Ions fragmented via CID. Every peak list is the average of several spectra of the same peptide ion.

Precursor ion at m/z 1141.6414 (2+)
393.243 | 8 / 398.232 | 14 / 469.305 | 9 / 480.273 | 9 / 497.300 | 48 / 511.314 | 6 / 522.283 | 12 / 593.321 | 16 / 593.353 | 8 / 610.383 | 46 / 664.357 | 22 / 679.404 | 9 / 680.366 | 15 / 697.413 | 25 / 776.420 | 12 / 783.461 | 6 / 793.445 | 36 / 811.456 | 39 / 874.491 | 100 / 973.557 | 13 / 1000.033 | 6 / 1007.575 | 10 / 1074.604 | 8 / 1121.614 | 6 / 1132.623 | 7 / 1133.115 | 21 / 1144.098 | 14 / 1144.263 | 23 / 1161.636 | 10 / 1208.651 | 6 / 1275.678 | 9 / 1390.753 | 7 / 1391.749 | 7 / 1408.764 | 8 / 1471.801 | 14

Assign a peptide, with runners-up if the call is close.
AIVNVISNPVNSTVPIAAEVFK (confidence 0.99)

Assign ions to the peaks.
[(393.243, "y3"), (398.232, "b4"), (469.305, "a5"), (480.273, "b5-NH3"), (497.300, "b5"), (522.283, "y4"), (593.321, "y5"), (593.353, "b6-NH3"), (610.383, "b6"), (664.357, "y6"), (679.404, "b7-H2O"), (697.413, "b7"), (783.461, "a8"), (811.456, "b8"), (874.491, "y8"), (973.557, "y9"), (1000.033, "y19++"), (1007.575, "b10"), (1074.604, "y10"), (1121.614, "b11"), (1132.623, "parent-H2O++"), (1133.115, "parent-NH3++"), (1161.636, "y11"), (1208.651, "b12"), (1275.678, "y12"), (1390.753, "b14-H2O"), (1391.749, "b14-H2O 13C"), (1408.764, "b14"), (1471.801, "y14")]

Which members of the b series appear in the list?
b4, b5, b6, b7, b8, b10, b11, b12 and b14.

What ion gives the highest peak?
It is y8 at m/z 874.491: the last 8 residues (PIAAEVFK), charge 1+.